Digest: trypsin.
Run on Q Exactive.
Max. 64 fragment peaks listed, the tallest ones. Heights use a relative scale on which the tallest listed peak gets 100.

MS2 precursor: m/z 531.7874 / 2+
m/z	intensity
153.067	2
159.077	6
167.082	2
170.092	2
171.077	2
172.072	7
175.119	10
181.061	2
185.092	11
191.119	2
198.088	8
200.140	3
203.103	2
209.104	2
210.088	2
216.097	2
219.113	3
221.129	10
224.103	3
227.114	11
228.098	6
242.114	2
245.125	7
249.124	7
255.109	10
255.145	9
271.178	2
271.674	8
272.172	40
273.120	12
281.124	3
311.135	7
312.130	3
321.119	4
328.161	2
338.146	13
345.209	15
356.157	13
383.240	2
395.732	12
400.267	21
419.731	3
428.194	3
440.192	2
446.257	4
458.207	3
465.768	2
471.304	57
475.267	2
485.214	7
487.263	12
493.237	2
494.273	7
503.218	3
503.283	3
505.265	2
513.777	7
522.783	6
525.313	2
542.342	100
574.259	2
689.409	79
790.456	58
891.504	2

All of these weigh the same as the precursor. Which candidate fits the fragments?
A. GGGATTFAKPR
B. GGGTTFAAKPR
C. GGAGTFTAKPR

GGGTTFAAKPR, choice B. Ion matches (b and y): 8 for A, 15 for B and 5 for C.

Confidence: 99%
Peak assignments: int. GT (159.077), b3 (172.072), y1 (175.119), int. TT-H2O (185.092), int. FA-CO (191.119), int. GGT-H2O (198.088), int. AK (200.140), int. TT (203.103), int. GGT (216.097), int. FA (219.113), int. TF-CO (221.129), a4 (245.125), int. TF (249.124), b4-H2O (255.109), y2-NH3 (255.145), int. AAK (271.178), y5++ (271.674), y2 (272.172), b4 (273.120), y6++ (345.209), b5-H2O (356.157), y3-NH3 (383.240), y7++ (395.732), y3 (400.267), y8++ (446.257), y4 (471.304), y10-H2O++ (494.273), y10++ (503.283), prec-H2O++ (522.783), y5-NH3 (525.313), y5 (542.342), b7-H2O (574.259), y6 (689.409), y7 (790.456), y8 (891.504)